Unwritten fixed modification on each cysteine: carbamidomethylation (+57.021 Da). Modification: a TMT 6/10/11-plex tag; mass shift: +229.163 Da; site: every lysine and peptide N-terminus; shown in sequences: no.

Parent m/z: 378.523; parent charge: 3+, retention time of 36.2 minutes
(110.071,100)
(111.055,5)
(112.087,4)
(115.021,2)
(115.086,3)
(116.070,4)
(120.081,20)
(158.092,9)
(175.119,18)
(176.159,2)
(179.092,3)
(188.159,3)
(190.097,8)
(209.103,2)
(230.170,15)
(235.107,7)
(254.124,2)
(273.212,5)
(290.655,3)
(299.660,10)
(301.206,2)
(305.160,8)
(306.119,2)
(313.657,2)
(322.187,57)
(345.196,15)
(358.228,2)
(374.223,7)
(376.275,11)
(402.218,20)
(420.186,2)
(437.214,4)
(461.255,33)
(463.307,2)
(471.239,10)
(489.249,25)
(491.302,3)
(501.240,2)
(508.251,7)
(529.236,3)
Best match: DGSHADFR (prob. 99%)
PTMs: only the fixed ones | Theoretical neutral mass: 1132.5464 Da | Explained intensity: 81% | Backbone bonds with an ion: 7 of 7 | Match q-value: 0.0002 | Protein match: RNA-binding protein 6 (RBM6, P78332) | Species: Homo sapiens
Marked peaks: 110.071 [imm(H)]; 322.187 [y2]; 461.255 [a3]; 489.249 [b3]; 120.081 [imm(F)]; 402.218 [b2]; 175.119 [y1]; 230.170 [whole tag]; 345.196 [b1]; 471.239 [b3-H2O]; 158.092 [y1-NH3]; 305.160 [y2-NH3]; 508.251 [y4]; 374.223 [a2]; 437.214 [y3]; 112.087 [imm(R-NH3)]; 209.103 [int. HA]; 313.657 [b4^2]; 420.186 [y3-NH3]

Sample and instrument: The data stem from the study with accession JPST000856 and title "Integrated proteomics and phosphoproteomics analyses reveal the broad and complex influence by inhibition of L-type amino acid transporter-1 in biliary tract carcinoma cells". The sample comes from Homo sapiens. Recorded for this sample: strain: KKU-213; material: biliary tract cancer cells; extract: whole proteome. Protease for the digest: trypsin. Which instrument? Q Exactive.